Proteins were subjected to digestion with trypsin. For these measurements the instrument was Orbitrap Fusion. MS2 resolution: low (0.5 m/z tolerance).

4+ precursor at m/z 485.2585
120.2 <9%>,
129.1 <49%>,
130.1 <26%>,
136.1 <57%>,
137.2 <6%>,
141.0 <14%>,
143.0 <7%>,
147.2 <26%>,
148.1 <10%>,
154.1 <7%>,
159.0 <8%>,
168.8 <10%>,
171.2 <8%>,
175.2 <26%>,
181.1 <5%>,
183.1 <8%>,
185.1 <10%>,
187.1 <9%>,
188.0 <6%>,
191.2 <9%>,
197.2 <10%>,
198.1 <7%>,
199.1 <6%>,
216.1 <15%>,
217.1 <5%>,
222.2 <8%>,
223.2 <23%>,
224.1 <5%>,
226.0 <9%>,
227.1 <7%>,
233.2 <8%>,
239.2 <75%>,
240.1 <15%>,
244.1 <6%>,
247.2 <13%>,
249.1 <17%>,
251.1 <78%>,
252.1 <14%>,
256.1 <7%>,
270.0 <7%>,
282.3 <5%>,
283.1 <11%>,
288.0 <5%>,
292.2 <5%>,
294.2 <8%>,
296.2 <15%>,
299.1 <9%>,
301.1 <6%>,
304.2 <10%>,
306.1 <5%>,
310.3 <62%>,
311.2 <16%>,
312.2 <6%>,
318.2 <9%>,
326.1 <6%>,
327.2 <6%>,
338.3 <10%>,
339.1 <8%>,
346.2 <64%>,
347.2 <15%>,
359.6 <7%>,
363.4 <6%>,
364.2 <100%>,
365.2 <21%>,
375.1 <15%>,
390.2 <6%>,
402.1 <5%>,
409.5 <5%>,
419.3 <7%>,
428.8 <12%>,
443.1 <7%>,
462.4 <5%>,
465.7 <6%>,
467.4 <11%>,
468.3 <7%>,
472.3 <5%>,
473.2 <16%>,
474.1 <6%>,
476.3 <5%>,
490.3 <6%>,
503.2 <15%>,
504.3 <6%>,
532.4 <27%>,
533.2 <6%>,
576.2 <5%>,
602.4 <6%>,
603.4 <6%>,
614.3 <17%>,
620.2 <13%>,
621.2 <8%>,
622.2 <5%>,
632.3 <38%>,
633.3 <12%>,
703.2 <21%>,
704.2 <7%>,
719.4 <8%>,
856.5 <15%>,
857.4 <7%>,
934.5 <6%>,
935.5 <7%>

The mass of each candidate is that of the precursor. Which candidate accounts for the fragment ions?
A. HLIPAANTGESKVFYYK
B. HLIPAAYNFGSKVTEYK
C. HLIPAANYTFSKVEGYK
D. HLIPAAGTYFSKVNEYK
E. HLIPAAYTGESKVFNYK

(A)

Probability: 0.99
Fragment matches:
| m/z | ion |
|---|---|
| 120.2 | Imm-F |
| 129.1 | y1-H2O |
| 136.1 | Imm-Y |
| 147.2 | y1 |
| 223.2 | a2 |
| 251.1 | b2 |
| 292.2 | y2-H2O |
| 310.3 | y2 |
| 346.2 | b3-H2O |
| 364.2 | b3 |
| 365.2 | b3 13C |
| 473.2 | y3 |
| 474.1 | y3 13C |
| 532.4 | b5 or y8^2+ |
| 620.2 | y4 |
| 719.4 | y5 |
| 934.5 | y7 |